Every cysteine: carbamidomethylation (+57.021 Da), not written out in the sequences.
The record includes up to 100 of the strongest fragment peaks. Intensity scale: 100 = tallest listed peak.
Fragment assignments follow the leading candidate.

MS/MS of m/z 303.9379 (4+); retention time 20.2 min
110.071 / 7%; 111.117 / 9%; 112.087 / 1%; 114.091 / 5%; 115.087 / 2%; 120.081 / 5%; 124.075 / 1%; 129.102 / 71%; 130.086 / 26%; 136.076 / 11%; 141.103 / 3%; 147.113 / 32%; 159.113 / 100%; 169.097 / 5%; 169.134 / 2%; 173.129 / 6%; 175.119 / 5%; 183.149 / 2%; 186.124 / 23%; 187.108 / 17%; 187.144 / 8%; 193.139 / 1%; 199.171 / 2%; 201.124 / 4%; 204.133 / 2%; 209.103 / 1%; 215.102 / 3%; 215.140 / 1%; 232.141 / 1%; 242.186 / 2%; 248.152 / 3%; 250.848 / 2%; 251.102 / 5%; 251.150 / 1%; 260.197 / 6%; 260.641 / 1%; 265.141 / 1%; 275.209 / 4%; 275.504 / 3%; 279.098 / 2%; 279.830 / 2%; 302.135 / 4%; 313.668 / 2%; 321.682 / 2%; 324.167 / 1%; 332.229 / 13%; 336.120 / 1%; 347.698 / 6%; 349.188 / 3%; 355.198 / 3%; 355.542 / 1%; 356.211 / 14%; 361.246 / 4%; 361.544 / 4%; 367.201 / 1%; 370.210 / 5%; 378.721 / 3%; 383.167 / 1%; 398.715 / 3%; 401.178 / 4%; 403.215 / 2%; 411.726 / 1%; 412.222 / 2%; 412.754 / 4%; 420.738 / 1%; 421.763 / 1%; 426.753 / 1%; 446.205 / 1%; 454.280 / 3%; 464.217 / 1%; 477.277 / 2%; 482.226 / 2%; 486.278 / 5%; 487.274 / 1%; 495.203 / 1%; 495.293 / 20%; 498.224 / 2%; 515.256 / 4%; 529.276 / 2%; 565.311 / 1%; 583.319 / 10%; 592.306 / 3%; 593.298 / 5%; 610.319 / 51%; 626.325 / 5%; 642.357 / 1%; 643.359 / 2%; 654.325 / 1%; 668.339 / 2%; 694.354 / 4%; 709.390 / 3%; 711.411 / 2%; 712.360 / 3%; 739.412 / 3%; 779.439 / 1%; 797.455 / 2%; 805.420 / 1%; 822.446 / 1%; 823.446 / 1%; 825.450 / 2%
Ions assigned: [(147.11, "y1"), (260.20, "y2"), (361.25, "y3"), (421.76, "y7²⁺"), (486.28, "y8²⁺"), (242.19, "b2"), (642.36, "b5"), (321.68, "b5²⁺"), (739.41, "b6"), (370.21, "b6²⁺"), (426.75, "b7²⁺"), (477.28, "b8²⁺"), (356.21, "b9³⁺"), (129.10, "y1-H2O"), (130.09, "y1-NH3"), (412.75, "y7-H2O²⁺"), (711.41, "a6"), (112.09, "imm R-NH3")]
Rank 1: IKEDRPITIK
Conf.: high
Elemental formula: C54H97N15O16; Mass error: -1.1 ppm; Explained intensity: 30%; Bonds covered: 7 of 9; Organism: Homo sapiens; Order not fixed by the main ion series: I1-K2, D4-R5
Further peaks fit a co-eluting peptide: LSVDYGKK/3 at m/z 303.84, with b2 201.12, y2 275.21, y3 332.23, y4 495.29, y5 610.32, y6 709.39

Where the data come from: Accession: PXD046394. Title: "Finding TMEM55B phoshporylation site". Organism(s): Homo sapiens. Conditions of this sample: strain: U2OS; material: cells; genotype: TMEM55B wild type-GFP expression (adenovirus); extract: GFP pull-down, gel band, chymotrypsin digest. Peptides were fragmented with HCD and the spectra were recorded on Orbitrap Fusion Lumos.